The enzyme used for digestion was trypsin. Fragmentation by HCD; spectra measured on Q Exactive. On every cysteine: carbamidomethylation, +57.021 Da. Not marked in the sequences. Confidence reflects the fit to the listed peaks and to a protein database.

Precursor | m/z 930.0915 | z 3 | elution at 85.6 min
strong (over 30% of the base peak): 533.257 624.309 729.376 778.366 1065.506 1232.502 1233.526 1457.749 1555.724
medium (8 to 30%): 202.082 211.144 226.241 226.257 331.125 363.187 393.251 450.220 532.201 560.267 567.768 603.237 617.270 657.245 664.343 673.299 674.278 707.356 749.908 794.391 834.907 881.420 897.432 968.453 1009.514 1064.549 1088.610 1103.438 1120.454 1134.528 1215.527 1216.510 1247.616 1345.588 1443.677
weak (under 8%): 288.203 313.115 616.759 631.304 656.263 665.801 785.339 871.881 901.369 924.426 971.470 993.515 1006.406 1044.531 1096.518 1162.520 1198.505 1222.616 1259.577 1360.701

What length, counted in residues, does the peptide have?
The peptide is 28 residues long.

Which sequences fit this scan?
NSENSAASSASNLPILS[Phospho]PSSSGSLSSEK, very high, 99%

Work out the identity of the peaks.
y3 363.187, y4 450.220, y7 707.356, y8 794.391, y9 881.420, y10 968.453, y11 1065.506, y11^2 533.257, y12 1232.502, y12^2 616.759, y13 1345.588, y13^2 673.299, y15 1555.724, y15^2 778.366, y16^2 834.907, b2 202.082, b3 331.125, b5 532.201, b6 603.237, b7 674.278, b11 1006.406, b12 1120.454, b13 1233.526, b15 1443.677, y12-H3PO4 1134.528, y12-H3PO4^2 567.768, y13-H3PO4 1247.616, y13-H3PO4^2 624.309, y14-H3PO4 1360.701, y15-H3PO4 1457.749, y15-H3PO4^2 729.376, y22-H3PO4^2 1044.531, b3-H2O 313.115, b7-H2O 656.263, b7-NH3 657.245, b10-H2O 901.369, b13-H2O 1215.527, b13-NH3 1216.510, precursor-H3PO4^3 897.432, int(LP) 211.144